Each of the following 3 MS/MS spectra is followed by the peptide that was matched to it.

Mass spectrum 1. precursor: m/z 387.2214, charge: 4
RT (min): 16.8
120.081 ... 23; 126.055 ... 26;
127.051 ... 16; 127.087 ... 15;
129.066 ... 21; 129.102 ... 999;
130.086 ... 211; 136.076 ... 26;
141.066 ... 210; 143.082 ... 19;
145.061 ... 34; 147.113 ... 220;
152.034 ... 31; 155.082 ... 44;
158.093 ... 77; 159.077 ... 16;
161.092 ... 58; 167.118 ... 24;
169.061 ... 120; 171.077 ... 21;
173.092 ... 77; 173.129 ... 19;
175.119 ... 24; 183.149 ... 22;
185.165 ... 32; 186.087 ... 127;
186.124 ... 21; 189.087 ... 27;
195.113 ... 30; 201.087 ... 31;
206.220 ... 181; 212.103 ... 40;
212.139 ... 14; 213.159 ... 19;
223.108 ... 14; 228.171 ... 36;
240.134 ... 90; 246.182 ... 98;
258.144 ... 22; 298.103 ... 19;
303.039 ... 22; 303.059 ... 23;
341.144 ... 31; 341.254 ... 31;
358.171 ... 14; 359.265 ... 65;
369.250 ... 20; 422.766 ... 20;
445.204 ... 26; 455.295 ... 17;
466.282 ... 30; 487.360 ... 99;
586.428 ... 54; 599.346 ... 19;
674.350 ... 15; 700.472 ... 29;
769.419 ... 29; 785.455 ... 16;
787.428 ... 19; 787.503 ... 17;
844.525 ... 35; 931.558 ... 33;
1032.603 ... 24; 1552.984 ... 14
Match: ANAEKTSGSNVKIVK
Assignment confidence: very strong, 99%
Marked peaks: y1-H2O+ 129.102, y1+ 147.113, y1-NH3+ 130.086, b2+ 186.087, b2-NH3+ 169.061, y4+ 487.360, y2+ 246.182, a2+ 158.093, y3+ 359.265, y5+ 586.428, y2-H2O+ 228.171, y8+ 844.525, y9+ 931.558, y3-H2O+ 341.254, y9++ 466.282, y6+ 700.472, y10+ 1032.603, y8++ 422.766, y7+ 787.503, internal NVKI 455.295, internal GSNV 358.171

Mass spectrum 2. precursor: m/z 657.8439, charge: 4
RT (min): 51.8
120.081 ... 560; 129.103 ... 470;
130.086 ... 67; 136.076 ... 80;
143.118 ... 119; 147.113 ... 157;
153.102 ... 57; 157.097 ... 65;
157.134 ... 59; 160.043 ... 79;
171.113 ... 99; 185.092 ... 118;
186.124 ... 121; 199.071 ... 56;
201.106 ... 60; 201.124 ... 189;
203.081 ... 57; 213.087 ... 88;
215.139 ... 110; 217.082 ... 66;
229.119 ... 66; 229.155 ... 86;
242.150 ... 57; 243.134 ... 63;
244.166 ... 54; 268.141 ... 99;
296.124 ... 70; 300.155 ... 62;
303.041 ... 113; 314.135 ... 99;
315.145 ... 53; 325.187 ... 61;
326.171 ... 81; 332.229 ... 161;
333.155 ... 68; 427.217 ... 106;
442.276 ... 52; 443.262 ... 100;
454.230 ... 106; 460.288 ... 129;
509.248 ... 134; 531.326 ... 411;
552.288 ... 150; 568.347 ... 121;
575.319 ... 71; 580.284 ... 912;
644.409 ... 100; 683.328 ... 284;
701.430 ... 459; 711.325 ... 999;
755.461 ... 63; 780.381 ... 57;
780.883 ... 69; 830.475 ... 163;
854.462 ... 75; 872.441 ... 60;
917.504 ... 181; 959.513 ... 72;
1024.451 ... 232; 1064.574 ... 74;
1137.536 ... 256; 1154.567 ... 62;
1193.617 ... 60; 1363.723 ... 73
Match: (-17.03)-QRPSGAMPSEIKGLEFSEGLAQGKK
Assignment confidence: very strong, 99%
Marked peaks: b7+ 711.325, b6+ 580.284, immonium F 120.081, y1-H2O+ 129.103, y7+ 701.430, y5+ 531.326, a7+ 683.328, b11+ 1137.536, b10+ 1024.451, y9+ 917.504, y8+ 830.475, y3+ 332.229, y1+ 147.113, a6+ 552.288, b5+ 509.248, y4+ 460.288, internal KG 186.124, internal GL-CO 143.118, internal PS 185.092, internal EI-CO 215.139, internal PSEI 427.217, y4-NH3+ 443.262, y6+ 644.409, b2+ 268.141, internal PSE 314.135, internal GL 171.113, y10+ 1064.574, y13+ 1363.723, y18++ 959.513, internal PSE-H2O 296.124, y1-NH3+ 130.086, internal SE 217.082, internal PS-CO 157.097, internal EI 243.134, internal GLE 300.155, y11+ 1193.617, internal GLA 242.150, internal SE-H2O 199.071, y4-H2O+ 442.276

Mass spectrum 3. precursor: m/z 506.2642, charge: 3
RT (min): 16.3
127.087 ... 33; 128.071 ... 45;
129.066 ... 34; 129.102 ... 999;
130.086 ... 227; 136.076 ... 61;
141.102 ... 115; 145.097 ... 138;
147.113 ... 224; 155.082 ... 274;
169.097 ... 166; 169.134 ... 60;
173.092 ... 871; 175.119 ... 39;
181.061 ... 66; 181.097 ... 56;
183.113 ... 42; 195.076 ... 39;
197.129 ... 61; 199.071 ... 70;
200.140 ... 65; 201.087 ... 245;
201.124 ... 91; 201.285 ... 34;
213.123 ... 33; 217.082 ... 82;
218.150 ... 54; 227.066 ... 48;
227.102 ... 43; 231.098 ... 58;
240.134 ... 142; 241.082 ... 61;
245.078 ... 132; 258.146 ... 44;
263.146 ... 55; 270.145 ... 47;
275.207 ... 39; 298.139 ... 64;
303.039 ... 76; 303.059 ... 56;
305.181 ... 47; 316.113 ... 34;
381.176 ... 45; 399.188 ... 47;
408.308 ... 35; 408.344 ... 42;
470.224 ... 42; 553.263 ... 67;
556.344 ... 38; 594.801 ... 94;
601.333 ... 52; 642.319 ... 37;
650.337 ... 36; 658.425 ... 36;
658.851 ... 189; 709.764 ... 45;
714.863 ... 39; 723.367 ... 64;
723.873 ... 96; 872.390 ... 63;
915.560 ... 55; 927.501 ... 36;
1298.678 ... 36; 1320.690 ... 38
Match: AEDEVQRERVSAK
Assignment confidence: very strong, 99%
Marked peaks: y1-H2O+ 129.102, a2+ 173.092, b2+ 201.087, y1-NH3+ 130.086, y1+ 147.113, y11++ 658.851, internal VSA-H2O 240.134, y12++ iso1 723.873, y2-NH3+ 201.124, y2-H2O+ 200.140, y12++ 723.367, y2+ 218.150, y10++ 601.333, y3+ 305.181, internal VSA 258.146, y12-NH3++ 714.863, y11-H2O+ 1298.678, y11-NH3++ 650.337, b3+ 316.113

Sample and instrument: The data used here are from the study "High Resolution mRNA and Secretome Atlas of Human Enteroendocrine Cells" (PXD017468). In terms of species, the sample is from Homo sapiens. The protein sample was treated with trypsin for digestion. Recorded with HCD fragmentation (instrument: Q Exactive HF).